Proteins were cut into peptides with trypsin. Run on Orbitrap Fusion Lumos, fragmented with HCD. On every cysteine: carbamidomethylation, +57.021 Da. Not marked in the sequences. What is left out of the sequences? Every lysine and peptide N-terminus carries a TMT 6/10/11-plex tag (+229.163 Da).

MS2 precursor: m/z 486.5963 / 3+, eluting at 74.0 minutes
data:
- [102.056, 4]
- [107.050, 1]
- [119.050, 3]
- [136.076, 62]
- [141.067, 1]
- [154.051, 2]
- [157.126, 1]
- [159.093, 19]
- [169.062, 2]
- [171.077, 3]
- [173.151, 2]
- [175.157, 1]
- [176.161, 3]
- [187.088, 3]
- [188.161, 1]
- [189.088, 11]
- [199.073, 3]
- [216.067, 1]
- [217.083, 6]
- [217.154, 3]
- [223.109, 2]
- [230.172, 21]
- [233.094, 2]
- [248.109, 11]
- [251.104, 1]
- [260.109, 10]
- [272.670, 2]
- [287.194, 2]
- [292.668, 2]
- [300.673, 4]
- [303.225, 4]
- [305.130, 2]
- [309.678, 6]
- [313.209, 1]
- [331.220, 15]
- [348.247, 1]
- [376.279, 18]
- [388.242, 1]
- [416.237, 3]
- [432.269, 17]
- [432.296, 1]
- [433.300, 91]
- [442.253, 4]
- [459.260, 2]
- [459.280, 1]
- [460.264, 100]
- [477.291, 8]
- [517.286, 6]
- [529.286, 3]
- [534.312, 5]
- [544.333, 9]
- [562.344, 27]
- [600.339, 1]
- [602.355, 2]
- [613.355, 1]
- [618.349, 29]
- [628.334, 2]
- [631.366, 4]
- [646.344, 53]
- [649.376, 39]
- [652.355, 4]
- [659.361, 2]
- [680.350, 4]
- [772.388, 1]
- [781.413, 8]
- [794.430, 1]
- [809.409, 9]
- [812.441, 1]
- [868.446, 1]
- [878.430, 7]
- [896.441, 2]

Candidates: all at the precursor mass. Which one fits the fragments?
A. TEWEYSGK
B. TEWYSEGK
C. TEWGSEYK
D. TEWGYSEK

B
The b and y ion matches total 7 for A, 11 for B, 5 for C and 5 for D.

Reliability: 0.99
Assigned peaks:
ion	m/z
E immonium	102.06
Y immonium	136.08
W immonium	159.09
SE-CO internal	189.09
SE-H2O internal	199.07
SE internal	217.08
y2²⁺	217.15
YS-CO internal	223.11
cleaved tag	230.17
YS-H2O internal	233.09
YS internal	251.10
y3-H2O²⁺	272.67
a1	303.23
b1	331.22
y1	376.28
a2	432.27
y2	433.30
b2-H2O	442.25
b2	460.26
y3-H2O	544.33
y3	562.34
a3	618.35
b3-H2O	628.33
y4-H2O	631.37
b3	646.34
y4	649.38
a4	781.41
y5-H2O	794.43
b4	809.41
y5	812.44
a5	868.45
b5-H2O	878.43
b5	896.44